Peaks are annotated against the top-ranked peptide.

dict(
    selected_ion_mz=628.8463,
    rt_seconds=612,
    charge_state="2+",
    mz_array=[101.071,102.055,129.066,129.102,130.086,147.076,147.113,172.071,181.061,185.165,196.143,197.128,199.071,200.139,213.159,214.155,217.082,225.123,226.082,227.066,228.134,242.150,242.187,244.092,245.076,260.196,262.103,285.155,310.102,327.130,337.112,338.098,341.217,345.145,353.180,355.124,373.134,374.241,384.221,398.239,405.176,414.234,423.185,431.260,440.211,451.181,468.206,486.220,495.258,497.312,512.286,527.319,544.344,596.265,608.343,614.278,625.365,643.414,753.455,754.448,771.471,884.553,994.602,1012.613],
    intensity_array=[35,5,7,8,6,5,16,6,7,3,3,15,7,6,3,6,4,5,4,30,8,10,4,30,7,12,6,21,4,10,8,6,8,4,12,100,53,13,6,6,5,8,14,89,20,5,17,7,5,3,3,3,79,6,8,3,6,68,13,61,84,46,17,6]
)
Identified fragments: 147.113 [y1], 260.196 [y2], 374.241 [y3], 431.260 [y4], 544.344 [y5], 643.414 [y6], 771.471 [y7], 884.553 [y8], 1012.613 [y9], 245.076 [b2], 373.134 [b3], 486.220 [b4], 614.278 [b5], 129.102 [y1-H2O], 130.086 [y1-NH3], 242.187 [y2-H2O], 414.234 [y4-NH3], 527.319 [y5-NH3], 754.448 [y7-NH3], 227.066 [b2-H2O], 355.124 [b3-H2O], 468.206 [b4-H2O], 596.265 [b5-H2O], 102.055 [a1], 217.082 [a2], 172.071 [int(GN)], 185.165 [int(VI-CO)], 200.139 [int(QV-CO)], 213.159 [int(VI)], 214.155 [int(QI-CO)], 228.134 [int(QV)], 242.150 [int(QI)], 244.092 [int(DQ)], 285.155 [int(IGN)], 341.217 [int(IQV)], 384.221 [int(VIGN)], 398.239 [int(QVIG)], 101.071 [immonium Q]
Suggested sequence: EDQIQVIGNLK
How sure: 0.99
Chemical formula: C54H93N15O19
Calculated mass: 1255.6772 Da
Precursor mass error: +0.7 ppm
Intensity explained: 81%
Cleavages seen: 9 of 10
Order taken from the database: E1-D2

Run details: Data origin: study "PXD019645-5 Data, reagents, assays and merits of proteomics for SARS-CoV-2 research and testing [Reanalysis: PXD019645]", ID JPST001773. The proteins were cleaved with trypsin. Run on Orbitrap Fusion Lumos.